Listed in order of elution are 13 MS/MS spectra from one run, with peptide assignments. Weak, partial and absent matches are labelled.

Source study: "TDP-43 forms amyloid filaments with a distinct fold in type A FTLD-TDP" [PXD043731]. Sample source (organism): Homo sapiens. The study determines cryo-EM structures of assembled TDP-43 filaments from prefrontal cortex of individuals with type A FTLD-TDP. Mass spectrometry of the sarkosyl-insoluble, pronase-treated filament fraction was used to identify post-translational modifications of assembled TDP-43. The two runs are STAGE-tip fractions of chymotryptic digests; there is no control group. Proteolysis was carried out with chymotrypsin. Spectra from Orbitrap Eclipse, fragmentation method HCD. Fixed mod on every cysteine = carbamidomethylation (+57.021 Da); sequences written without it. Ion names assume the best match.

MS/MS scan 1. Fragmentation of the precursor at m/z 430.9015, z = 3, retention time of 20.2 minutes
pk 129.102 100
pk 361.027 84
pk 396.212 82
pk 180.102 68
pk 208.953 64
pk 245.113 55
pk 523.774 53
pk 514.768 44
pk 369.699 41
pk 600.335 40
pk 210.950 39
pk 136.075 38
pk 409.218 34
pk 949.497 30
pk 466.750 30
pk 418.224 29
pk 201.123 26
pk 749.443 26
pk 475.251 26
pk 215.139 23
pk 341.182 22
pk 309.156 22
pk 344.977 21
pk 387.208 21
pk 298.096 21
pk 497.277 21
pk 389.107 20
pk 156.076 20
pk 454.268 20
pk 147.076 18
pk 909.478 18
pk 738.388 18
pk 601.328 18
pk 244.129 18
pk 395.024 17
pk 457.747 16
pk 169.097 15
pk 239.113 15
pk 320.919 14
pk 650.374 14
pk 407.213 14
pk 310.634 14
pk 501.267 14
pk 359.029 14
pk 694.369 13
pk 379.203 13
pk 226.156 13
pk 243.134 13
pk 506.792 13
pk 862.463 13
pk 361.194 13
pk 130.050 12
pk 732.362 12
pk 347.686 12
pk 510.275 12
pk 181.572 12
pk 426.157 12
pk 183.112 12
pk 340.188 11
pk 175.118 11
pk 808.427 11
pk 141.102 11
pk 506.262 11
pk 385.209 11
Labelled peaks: y9 (862.463), y10 +S (949.497), y10^2+ (475.251), b2 +IE (243.134), y1-H2O (129.102), y2-NH3 (201.123), a2 (215.139)
Assignment: IEVSGSSAKDVAK
Confidence in the match: 60%
Alternatives: none
Measured neutral mass: 1289.683 Da

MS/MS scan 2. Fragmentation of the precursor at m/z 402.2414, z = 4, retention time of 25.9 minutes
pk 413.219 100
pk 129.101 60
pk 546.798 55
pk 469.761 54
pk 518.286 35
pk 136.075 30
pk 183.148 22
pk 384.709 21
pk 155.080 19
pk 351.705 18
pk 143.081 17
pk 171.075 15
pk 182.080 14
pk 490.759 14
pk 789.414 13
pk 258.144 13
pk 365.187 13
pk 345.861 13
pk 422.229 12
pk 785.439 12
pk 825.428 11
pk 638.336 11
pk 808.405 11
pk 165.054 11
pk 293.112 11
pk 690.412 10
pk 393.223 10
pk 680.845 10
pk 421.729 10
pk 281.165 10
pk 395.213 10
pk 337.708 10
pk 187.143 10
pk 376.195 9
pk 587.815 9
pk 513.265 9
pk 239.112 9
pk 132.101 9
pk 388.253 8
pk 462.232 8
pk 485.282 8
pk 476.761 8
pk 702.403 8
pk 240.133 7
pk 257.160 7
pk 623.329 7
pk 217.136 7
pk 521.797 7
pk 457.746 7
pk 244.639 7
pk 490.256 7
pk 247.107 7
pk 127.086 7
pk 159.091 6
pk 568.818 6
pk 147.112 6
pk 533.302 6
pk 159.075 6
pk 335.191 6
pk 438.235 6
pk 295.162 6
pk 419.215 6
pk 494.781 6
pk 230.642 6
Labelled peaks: y1 +K (147.112), y3 +IQ (388.253), y6 +SSK (690.412), b2 +TH (239.112), b3 +R (395.213), b5^2+ +PP (295.162), b6 +I (702.403), b6^2+ (351.705), b9^3+ +TIS (335.191), y1-H2O (129.101), y2-H2O (257.160), y2-NH3 (258.144), b7-H2O (785.439), b7-H2O^2+ (393.223)
Assignment: THRPPITISSKIQK
Confidence in the match: 90%
Alternatives: none
Formula: C71H124N22O20 | Share of listed intensity explained: 20% | Cleavages seen: 8 of 13 | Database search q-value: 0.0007 | Species: Homo sapiens | Measured neutral mass: 1604.936 Da | Order taken from the database: T1-H2, T7-I8, S10-K11, I12-Q13

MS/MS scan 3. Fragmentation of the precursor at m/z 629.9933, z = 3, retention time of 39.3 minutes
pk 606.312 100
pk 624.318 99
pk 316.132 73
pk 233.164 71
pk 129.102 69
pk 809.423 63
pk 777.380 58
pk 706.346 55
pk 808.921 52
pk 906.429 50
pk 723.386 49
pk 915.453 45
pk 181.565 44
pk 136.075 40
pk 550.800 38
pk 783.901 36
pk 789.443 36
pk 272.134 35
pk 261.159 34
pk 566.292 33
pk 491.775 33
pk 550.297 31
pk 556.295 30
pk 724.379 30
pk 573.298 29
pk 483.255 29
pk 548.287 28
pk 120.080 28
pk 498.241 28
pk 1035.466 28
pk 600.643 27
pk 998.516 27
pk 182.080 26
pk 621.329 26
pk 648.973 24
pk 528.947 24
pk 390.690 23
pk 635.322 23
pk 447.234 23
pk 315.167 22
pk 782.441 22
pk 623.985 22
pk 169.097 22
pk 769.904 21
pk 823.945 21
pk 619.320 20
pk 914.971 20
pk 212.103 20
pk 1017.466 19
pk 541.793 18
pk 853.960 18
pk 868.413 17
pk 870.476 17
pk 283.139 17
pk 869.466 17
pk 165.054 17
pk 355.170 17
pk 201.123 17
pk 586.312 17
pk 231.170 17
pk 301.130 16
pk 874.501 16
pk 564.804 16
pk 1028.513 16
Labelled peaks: y6 (619.320), y7 +S (706.346), y8 +A (777.380), y9 +E (906.429), y10 +E (1035.466), y15^2+ (808.921), b2 +RD (272.134), b8^2+ (491.775), b9^2+ +E (556.295), b11^2+ +AS (635.322), y10-H2O (1017.466), b6-NH3 (723.386), b8-NH3^2+ (483.255), b14-NH3^2+ (783.901), parent-H2O^3+ (623.985), parent-NH3^3+ (624.318), y15^2+ M+1 (809.423)
Assignment: RDLRAQLEEASSARSQA
Confidence in the match: 90%
Alternatives: none
Formula: C75H130N28O29 | Share of listed intensity explained: 34% | Cleavages seen: 6 of 16 | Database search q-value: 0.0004 | Species: Homo sapiens | Measured neutral mass: 1886.958 Da | Order taken from the database: R1-D2, L3-L7, S12-A17

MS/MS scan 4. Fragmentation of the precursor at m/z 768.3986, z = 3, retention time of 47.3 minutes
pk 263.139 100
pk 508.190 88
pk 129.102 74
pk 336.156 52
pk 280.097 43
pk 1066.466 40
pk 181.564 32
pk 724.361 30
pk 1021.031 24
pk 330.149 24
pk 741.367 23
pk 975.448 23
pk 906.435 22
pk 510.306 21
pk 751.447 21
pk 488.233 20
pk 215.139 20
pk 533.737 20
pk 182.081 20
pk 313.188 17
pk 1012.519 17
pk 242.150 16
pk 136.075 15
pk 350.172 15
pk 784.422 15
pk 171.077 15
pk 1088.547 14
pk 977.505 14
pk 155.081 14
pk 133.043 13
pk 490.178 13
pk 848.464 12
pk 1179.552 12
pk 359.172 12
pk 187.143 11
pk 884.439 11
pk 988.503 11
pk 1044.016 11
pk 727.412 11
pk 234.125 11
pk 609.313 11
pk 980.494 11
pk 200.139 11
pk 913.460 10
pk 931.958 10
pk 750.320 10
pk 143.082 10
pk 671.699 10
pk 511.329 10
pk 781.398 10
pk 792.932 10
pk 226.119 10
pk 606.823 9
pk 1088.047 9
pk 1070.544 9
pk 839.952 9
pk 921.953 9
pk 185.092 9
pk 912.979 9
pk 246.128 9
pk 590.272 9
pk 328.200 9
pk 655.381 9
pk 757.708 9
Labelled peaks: y2 +PF (263.139), y3 +S (350.172), y17^2+ (931.958), y18^2+ +L (988.503), y20^2+ +AQ (1088.047), b2 +KA (200.139), b3 +Q (328.200), b11^2+ (606.823), b15^2+ (784.422), b16^2+ +K (848.464), b17^2+ +E (912.979), b18^2+ +E (977.505), b19^2+ +S (1021.031), y19-NH3^2+ (1044.016), b16-NH3^2+ (839.952), b19-NH3^2+ (1012.519), int. AQL (313.188), y20^2+ M+1 (1088.547)
Assignment: KAQLENASRVN(deam)IQGGKEESPF
Confidence in the match: 40%
Alternatives: KAQLEN(deam)ASRVNIQGGKEESPF (confidence 20%)
Measured neutral mass: 2302.174 Da

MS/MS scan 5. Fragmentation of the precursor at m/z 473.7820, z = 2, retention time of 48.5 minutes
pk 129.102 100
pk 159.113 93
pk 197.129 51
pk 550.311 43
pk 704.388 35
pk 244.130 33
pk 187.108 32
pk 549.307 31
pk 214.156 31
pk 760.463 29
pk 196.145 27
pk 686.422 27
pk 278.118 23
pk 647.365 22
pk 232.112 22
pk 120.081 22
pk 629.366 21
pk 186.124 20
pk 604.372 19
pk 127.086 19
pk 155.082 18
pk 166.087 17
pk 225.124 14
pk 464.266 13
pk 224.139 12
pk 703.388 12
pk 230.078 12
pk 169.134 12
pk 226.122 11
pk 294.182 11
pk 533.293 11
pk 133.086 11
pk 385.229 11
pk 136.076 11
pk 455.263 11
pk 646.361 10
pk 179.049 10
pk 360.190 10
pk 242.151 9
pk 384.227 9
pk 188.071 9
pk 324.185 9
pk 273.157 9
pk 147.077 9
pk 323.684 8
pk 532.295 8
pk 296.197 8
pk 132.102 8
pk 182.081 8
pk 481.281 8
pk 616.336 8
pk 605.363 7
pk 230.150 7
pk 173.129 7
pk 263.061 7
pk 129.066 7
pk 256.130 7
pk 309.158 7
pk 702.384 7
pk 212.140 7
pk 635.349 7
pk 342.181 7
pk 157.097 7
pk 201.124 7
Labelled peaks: y1 +L (132.102), y6 (604.372), y8 +GV (760.463), b2 +SV (187.108), b3 +G (244.130), b8 (702.384), y7-NH3 (686.422), b3-H2O (226.122), a2 (159.113), int. SGK (273.157), int. SSGK (360.190)
Assignment: SVGVSSGKLL
Confidence in the match: 85%
Alternatives: none
Formula: C41H75N11O14 | Share of listed intensity explained: 25% | Cleavages seen: 5 of 9 | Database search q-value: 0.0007 | Species: Homo sapiens | Measured neutral mass: 945.549 Da | Order taken from the database: S1-V2, S5-K8

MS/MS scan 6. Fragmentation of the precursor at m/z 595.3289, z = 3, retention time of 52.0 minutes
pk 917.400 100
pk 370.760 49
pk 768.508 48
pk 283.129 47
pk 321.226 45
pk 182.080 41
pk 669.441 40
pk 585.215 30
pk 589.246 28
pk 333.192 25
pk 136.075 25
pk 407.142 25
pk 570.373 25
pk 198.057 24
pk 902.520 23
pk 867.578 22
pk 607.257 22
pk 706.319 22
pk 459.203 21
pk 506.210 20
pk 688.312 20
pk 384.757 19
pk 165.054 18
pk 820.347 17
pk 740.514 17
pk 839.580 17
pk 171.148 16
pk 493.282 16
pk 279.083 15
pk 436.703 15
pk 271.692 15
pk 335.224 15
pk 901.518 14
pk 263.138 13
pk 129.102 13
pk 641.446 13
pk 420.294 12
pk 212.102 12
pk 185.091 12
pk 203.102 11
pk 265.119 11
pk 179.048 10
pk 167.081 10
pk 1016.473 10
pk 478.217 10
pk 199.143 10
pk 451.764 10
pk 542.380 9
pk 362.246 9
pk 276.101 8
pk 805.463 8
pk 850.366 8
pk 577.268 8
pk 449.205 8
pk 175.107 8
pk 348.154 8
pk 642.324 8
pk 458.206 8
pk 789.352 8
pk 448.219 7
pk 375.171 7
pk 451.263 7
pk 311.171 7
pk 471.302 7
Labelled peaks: y2 +WK (333.192), y3 +D (448.219), y6 +NEE (820.347), y7 +P (917.400), y7^2+ (459.203), y8 +V (1016.473), b4 (471.302), b5 +V (570.373), b6 +V (669.441), b6^2+ (335.224), b7 +V (768.508), b7^2+ (384.757), b8 +V (867.578), y1-H2O (129.102), a5 (542.380), a6 (641.446), a7 (740.514), a8 (839.580), int. VPN (311.171), int. PNEED (585.215)
Assignment: SRKVVVVVPNEEDWK
Confidence in the match: 99%
Alternatives: none
Formula: C80H130N22O24 | Share of listed intensity explained: 39% | Cleavages seen: 8 of 14 | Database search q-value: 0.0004 | Species: Homo sapiens | Measured neutral mass: 1782.965 Da | Order taken from the database: S1-V4, N10-E12, W14-K15

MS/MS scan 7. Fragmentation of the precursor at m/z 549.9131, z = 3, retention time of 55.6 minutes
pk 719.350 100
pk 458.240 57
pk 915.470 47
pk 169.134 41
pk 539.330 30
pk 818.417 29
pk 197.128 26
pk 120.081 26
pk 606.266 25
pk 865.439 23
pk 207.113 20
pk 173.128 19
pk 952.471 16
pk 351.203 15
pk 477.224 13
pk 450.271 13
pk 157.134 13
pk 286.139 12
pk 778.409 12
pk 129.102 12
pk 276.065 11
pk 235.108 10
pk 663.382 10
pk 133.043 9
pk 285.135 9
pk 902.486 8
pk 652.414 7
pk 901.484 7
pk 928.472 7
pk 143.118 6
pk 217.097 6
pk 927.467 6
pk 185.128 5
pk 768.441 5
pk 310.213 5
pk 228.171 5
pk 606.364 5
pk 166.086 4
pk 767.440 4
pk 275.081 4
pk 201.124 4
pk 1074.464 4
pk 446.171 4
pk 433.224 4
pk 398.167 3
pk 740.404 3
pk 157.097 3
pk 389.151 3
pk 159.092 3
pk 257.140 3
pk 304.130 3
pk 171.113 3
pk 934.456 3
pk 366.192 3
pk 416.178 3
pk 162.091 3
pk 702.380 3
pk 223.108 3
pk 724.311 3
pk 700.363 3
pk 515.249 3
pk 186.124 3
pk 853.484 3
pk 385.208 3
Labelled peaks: no ion series assigned
Assignment: no confident match
Measured neutral mass: 1646.717 Da

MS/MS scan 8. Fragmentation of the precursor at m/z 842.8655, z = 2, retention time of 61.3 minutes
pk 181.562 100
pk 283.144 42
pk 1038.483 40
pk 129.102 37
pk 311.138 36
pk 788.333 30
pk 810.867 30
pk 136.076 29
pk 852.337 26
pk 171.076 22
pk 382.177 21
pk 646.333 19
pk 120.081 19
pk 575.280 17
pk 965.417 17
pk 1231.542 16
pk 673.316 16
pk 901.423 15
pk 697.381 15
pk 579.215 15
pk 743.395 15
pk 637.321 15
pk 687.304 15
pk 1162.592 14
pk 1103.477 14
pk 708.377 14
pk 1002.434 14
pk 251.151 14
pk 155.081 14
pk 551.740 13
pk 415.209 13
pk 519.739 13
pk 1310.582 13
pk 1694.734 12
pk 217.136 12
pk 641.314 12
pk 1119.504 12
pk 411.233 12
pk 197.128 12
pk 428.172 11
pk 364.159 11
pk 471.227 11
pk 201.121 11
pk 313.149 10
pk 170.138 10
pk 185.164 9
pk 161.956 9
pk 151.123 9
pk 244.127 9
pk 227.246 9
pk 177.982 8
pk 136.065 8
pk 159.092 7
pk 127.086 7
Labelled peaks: y6 (852.337), y7 +L (965.417), y8^2+ +H (551.740), y11^2+ +AAE (687.304), b2 +YF (311.138), b3 +A (382.177), y6-CH4SO (788.333), y7-CH4SO (901.423), y8-CH4SO (1038.483), y8-CH4SO^2+ (519.739), b3-H2O (364.159), a2 (283.144), immonium F (120.081), immonium Y (136.076), immonium W (159.092)
Assignment: YFAAEHLDDM(ox)NRW as its M+1 isotope
Confidence in the match: 85%
Alternatives: none
Formula: C75H102N20O23S | Share of listed intensity explained: 35% | Cleavages seen: 5 of 12 | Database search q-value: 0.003 | Species: Homo sapiens | Measured neutral mass: 1683.716 Da (M+1 peak) | Order taken from the database: Y1-F2, A4-E5, D8-W13

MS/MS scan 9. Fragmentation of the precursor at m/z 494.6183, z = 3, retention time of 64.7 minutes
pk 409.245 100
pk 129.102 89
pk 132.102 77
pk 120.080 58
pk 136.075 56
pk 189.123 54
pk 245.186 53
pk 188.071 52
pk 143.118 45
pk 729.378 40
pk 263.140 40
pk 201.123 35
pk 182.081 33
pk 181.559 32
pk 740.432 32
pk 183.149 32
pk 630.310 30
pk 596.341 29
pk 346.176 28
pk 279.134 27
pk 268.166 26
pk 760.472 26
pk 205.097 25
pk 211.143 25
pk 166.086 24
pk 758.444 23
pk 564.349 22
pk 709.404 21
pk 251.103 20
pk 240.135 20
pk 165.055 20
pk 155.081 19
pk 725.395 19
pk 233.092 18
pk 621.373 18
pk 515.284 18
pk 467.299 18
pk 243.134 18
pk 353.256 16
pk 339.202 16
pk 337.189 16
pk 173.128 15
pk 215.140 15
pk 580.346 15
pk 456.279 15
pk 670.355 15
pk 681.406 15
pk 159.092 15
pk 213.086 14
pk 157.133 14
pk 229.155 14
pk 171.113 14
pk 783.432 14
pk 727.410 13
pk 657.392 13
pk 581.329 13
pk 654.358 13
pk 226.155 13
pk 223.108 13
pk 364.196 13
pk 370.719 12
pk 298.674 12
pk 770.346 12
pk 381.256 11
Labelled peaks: y1 +L (132.102), y2 +G (189.123), y5 +PGL (456.279), b5 (515.284), b6 +D (630.310), b7 +V (729.378), y2-H2O (171.113)
Assignment: GTEKVDVPKAPGLGL as its M+1 isotope
Confidence in the match: 90%
Alternatives: none
Formula: C66H113N17O21 | Share of listed intensity explained: 15% | Cleavages seen: 6 of 14 | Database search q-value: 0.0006 | Species: Homo sapiens | Measured neutral mass: 1480.833 Da (M+1 peak) | Order taken from the database: G1-V5, P8-A10, P11-L13

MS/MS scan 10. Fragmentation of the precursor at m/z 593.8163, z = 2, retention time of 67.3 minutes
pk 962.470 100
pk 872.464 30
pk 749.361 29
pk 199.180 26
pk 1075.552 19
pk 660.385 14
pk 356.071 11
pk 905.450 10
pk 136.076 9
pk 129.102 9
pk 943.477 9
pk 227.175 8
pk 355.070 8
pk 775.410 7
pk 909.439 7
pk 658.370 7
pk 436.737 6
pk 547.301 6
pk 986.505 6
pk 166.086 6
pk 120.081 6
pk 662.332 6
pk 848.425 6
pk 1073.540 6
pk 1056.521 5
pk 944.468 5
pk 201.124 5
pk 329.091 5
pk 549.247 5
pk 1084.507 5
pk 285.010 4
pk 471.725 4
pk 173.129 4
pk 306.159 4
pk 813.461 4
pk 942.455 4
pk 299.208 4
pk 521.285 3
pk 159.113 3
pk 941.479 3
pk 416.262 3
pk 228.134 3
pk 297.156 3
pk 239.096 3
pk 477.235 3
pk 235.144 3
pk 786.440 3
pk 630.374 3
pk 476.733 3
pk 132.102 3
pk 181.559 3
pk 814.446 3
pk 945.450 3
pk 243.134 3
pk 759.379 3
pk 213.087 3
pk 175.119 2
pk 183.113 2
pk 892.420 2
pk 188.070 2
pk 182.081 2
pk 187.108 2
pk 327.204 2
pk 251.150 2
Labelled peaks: y1 +L (132.102), y3 +RQ (416.262), y4 +M (547.301), y5 +L (660.385), y6 +D (775.410), y7 +P (872.464), y7^2+ (436.737), y8 +N (986.505), y9 +S (1073.540), b2 +LS (201.124), y2-NH3 (243.134), y9-NH3 (1056.521), b2-H2O (183.113), b3-H2O (297.156), a2 (173.129)
Assignment: LSNPDLMRQL
Confidence in the match: 99%
Alternatives: none
Formula: C50H87N15O16S | Share of listed intensity explained: 22% | Cleavages seen: 8 of 9 | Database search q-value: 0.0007 | Measured neutral mass: 1185.618 Da | Order taken from the database: R8-Q9

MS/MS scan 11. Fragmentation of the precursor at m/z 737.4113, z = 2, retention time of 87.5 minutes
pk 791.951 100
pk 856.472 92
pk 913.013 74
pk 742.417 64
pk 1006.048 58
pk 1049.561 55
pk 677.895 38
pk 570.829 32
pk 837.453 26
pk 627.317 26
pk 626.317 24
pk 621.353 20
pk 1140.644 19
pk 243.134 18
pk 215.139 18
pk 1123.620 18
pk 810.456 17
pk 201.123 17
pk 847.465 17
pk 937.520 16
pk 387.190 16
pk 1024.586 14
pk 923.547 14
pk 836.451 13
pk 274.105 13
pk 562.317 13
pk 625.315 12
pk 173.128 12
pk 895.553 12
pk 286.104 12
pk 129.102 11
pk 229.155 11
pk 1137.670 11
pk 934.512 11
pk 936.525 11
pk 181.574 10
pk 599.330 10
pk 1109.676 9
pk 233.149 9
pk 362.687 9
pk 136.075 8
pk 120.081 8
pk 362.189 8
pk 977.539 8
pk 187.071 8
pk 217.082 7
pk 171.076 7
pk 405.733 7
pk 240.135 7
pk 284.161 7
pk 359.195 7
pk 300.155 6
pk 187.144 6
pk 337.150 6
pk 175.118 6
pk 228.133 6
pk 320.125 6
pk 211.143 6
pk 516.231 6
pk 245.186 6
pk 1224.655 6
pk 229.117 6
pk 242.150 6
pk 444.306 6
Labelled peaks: y3 +NGF (337.150), b2 +IN (228.133), b7 (810.456), b7^2+ (405.733), b8 +I (923.547), b9 +T (1024.586), b10 +I (1137.670), y3-NH3 (320.125), a10 (1109.676), immonium F (120.081)
Assignment: INRGQIQITINGF
Confidence in the match: 75%
Alternatives: none
Measured neutral mass: 1472.808 Da

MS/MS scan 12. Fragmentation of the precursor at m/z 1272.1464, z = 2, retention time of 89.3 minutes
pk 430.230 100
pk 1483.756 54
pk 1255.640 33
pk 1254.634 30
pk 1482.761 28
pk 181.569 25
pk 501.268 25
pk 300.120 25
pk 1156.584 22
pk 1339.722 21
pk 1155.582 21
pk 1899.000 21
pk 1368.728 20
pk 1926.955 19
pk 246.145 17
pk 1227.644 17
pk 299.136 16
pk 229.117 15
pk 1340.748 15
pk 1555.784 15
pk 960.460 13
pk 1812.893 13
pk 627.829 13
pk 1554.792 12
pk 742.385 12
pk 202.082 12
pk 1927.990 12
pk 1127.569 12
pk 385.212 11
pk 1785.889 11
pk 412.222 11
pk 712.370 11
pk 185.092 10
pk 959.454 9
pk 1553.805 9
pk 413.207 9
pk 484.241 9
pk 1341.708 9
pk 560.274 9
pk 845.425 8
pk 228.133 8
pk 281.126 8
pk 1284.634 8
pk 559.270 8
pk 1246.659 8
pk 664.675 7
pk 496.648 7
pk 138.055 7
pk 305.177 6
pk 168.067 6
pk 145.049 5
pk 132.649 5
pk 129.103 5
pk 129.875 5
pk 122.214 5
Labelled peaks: y2 +NL (246.145), y4 +PS (430.230), y5 +A (501.268), b9 (959.454), b11 +PV (1155.582), b12 +V (1254.634), b12^2+ (627.829), b14 +ID (1482.761), b15 +A (1553.805), b18 +STA (1812.893), y2-H2O (228.133), y2-NH3 (229.117), y4-H2O (412.222), y4-NH3 (413.207), y5-NH3 (484.241), y14-H2O (1368.728), int. PSN-H2O (281.126), int. PSN (299.136), b9 M+1 (960.460), b11 M+1 (1156.584), b12 M+1 (1255.640), b14 M+1 (1483.756)
Assignment: TLNDNARSSPVVIDASTAIDAPSNL as its M+2 isotope
Confidence in the match: 90%
Alternatives: none
Formula: C106H177N31O41 | Share of listed intensity explained: 57% | Cleavages seen: 9 of 24 | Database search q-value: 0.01 | Species: Homo sapiens | Measured neutral mass: 2542.278 Da (M+2 peak) | Order taken from the database: T1-S9, P10-V11, I13-D14, S16-A18, I19-D20, P22-S23, N24-L25

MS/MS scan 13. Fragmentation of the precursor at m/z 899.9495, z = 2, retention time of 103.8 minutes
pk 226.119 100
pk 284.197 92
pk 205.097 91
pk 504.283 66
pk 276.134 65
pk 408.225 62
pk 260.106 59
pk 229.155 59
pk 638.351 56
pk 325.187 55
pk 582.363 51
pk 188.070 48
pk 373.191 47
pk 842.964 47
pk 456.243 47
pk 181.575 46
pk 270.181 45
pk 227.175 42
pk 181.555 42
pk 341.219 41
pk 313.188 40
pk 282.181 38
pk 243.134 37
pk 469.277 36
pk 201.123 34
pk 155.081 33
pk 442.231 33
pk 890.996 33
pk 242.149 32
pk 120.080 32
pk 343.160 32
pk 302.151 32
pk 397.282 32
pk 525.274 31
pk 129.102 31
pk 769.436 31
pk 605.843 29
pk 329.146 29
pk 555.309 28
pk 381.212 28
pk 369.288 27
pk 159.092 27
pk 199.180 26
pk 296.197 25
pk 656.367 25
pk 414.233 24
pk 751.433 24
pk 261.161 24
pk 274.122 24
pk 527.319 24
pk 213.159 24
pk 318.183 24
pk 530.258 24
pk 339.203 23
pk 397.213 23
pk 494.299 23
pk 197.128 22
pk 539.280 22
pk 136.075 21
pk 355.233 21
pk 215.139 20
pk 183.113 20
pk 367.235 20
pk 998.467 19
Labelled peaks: y1 +W (205.097), y2 +A (276.134), b2 +VC (260.106), b3 +L (373.191), b8 (998.467), immonium F (120.080), immonium Y (136.075), immonium W (159.092)
Assignment: VCLISDFYPGAVTVAW as its M+1 isotope
Confidence in the match: 90%
Alternatives: none
Formula: C85H124N18O23S | Share of listed intensity explained: 15% | Cleavages seen: 5 of 15 | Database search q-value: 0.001 | Measured neutral mass: 1797.884 Da (M+1 peak) | Order taken from the database: V1-C2, I4-Y8, P9-V14